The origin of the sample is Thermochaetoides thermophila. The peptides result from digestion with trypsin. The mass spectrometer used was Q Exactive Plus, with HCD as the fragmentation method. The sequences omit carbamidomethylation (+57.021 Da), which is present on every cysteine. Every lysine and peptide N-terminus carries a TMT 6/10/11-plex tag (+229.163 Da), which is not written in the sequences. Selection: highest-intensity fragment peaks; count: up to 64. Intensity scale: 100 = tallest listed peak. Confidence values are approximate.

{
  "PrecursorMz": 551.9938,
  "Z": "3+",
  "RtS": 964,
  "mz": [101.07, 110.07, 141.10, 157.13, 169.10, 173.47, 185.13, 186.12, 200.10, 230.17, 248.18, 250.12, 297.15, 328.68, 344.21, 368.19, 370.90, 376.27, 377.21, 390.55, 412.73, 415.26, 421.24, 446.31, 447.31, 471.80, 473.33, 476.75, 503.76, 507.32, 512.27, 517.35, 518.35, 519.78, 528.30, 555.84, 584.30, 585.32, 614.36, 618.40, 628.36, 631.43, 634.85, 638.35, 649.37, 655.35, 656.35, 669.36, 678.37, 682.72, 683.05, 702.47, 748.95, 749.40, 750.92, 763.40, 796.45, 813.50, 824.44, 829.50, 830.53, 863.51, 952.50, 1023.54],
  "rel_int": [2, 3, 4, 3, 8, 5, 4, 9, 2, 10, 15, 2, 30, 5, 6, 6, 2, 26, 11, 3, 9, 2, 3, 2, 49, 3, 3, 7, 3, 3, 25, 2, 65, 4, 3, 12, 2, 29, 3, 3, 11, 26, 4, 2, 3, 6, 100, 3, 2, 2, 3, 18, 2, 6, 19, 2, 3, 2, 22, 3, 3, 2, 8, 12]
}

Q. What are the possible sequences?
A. NPSGAPAQALAAK
Confidence: confident

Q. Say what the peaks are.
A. 376.27: y1, 447.31: y2, 518.35: y3, 631.43: y4, 702.47: y5, 830.53: y6, 344.21: b1, 528.30: b3, 585.32: b4, 656.35: b5, 824.44: b7, 952.50: b8, 1023.54: b9, 813.50: y6-17, 638.35: b5-18, 628.36: a5, 796.45: a7, 141.10: int(AP-28), 157.13: int(AL-28), 169.10: int(AP), 185.13: int(AL), 200.10: int(AQ), 297.15: int(PAQ), 368.19: int(APAQ), 101.07: Q immonium, 230.17: tag ion

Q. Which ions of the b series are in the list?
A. b1, b3, b4, b5, b7, b8 and b9.

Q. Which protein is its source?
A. NmrA-like domain-containing protein (CTHT_0019960, G0S375, Chaetomium thermophilum), residues 36 to 48.

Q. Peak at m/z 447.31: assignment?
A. That's y2 at m/z 447.31, in other words the last 2 residues (AK), charge 1+.